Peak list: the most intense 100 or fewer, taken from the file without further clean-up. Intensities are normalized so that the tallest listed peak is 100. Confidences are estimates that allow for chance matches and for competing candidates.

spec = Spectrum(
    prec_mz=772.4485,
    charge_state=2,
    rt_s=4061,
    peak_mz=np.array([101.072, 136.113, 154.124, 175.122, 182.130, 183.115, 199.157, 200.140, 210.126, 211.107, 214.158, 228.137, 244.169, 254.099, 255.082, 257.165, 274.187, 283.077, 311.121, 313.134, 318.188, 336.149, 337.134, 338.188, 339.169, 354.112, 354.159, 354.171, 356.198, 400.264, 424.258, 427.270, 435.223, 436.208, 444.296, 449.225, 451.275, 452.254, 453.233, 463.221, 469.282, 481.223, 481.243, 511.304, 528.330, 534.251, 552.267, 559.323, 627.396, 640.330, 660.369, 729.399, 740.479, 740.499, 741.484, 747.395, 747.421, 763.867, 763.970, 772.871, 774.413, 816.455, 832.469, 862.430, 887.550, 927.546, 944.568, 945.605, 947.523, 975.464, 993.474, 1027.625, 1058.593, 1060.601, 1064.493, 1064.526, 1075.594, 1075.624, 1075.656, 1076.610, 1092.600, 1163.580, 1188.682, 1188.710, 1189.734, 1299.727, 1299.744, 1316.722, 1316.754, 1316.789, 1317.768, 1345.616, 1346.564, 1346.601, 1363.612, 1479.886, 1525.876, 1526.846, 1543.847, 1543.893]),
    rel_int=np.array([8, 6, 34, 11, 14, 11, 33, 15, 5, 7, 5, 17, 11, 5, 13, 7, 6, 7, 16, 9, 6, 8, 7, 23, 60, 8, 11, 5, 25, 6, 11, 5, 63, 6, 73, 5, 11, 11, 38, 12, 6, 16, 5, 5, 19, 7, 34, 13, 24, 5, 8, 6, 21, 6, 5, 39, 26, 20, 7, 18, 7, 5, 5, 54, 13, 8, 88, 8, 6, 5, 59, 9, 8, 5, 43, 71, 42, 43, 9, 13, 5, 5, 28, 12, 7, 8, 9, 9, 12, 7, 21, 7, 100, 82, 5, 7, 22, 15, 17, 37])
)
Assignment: QVQIMGFLVQRPK
Estimated confidence: 99%
Competing matches: n/a
Modified residues: none
Elemental formula: C70H118N20O17S
Calculated monoisotopic mass: 1542.8705 Da
Explained intensity: 27%
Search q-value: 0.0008
Measured neutral mass: 1542.882 Da
Annotation:
* 244.169 = y2
* 400.264 = y3
* 528.330 = y4
* 627.396 = y5
* 740.479 = y6
* 887.550 = y7
* 944.568 = y8
* 1075.594 = y9
* 1188.682 = y10
* 1316.754 = y11
* 228.137 = b2
* 356.198 = b3
* 469.282 = b4
* 511.304 = y4-NH3
* 927.546 = y8-NH3
* 1058.593 = y9-NH3
* 1299.727 = y11-NH3
* 210.126 = b2-H2O
* 211.107 = b2-NH3
* 338.188 = b3-H2O
* 339.169 = b3-NH3
* 451.275 = b4-H2O
* 452.254 = b4-NH3
* 101.072 = a1
* 200.140 = a2
* 449.225 = internal IMGF
* 741.484 = y6+i

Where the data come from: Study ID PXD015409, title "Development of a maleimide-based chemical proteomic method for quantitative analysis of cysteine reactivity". Species sampled: Chlamydomonas reinhardtii. Recorded for this sample: strain: CC-2895 6145c mt-; genotype: wild type; material: cells; medium: Tris-acetate-phosphate (TAP); time: mid-log phase; treatment: N-propargylmaleimide labelling. Protease: trypsin. The instrument used was TripleTOF 5600.